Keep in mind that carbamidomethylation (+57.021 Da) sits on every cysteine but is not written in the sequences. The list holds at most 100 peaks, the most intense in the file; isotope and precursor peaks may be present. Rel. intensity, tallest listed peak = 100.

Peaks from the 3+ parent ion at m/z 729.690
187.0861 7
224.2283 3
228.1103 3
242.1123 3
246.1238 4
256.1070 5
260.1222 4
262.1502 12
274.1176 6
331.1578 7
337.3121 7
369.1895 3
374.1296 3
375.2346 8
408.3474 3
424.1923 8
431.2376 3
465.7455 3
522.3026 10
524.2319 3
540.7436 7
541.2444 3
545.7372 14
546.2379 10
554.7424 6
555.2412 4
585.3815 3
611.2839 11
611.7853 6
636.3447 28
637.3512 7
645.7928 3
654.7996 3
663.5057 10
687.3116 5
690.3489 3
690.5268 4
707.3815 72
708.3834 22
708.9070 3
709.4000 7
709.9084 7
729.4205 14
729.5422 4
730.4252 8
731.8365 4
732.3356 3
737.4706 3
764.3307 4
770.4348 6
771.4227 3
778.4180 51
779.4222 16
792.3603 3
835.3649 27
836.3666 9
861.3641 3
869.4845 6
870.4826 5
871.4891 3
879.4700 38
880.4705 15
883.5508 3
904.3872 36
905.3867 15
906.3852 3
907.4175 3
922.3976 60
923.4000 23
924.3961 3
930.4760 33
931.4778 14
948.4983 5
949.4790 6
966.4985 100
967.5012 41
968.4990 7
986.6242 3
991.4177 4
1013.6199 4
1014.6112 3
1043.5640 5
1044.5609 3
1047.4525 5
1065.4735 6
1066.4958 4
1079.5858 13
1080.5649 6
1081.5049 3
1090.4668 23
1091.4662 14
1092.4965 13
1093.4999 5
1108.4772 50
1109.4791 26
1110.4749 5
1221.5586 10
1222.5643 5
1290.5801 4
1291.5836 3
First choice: (+43.01)-VGSHPEGGASWLSTAANFLSR
Chance of being right: 99%
Formula: C95H143N29O31
Theoretical neutral mass: 2186.0505 Da
Organism: Homo sapiens
Precursor neutral mass: 2186.048 Da
Order not shown by the fragments: V1-H4, P5-G8, S20-R21
Fragment assignments: [(262.1502, "y2"), (375.2346, "y3"), (522.3026, "y4"), (636.3447, "y5"), (707.3815, "y6"), (778.4180, "y7"), (879.4700, "y8"), (966.4985, "y9"), (1079.5858, "y10"), (424.1923, "b4"), (764.3307, "b8"), (835.3649, "b9"), (922.3976, "b10"), (1108.4772, "b11"), (554.7424, "b11++"), (1221.5586, "b12"), (611.2839, "b12++"), (654.7996, "b13++"), (690.3489, "y6-NH3"), (949.4790, "y9-NH3"), (904.3872, "b10-H2O"), (1090.4668, "b11-H2O"), (545.7372, "b11-H2O++"), (1290.5801, "b13-H2O"), (645.7928, "b13-H2O++"), (731.8365, "b15-H2O++"), (242.1123, "internal STA-H2O"), (246.1238, "internal SW-CO"), (256.1070, "internal SW-H2O"), (260.1222, "internal STA"), (274.1176, "internal SW"), (331.1578, "internal STAA"), (546.2379, "b11-H2O++ isotope"), (555.2412, "b11++ isotope"), (611.7853, "b12++ isotope"), (637.3512, "y5 isotope"), (708.3834, "y6 isotope"), (732.3356, "b15-H2O++ isotope"), (779.4222, "y7 isotope"), (836.3666, "b9 isotope"), (880.4705, "y8 isotope"), (905.3867, "b10-H2O isotope"), (906.3852, "b10-H2O 2nd isotope"), (923.4000, "b10 isotope"), (924.3961, "b10 2nd isotope"), (967.5012, "y9 isotope"), (968.4990, "y9 2nd isotope"), (1091.4662, "b11-H2O isotope"), (1109.4791, "b11 isotope"), (1110.4749, "b11 2nd isotope"), (1222.5643, "b12 isotope"), (1291.5836, "b13-H2O isotope")]

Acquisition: Sample species: Homo sapiens. The sample: strain: BT-474; material: cultured breast cancer cells; extract: full proteome, hydrophilic strong anion exchange fractionation; fraction: 8. Protease used: trypsin. Fragment ions were generated by HCD.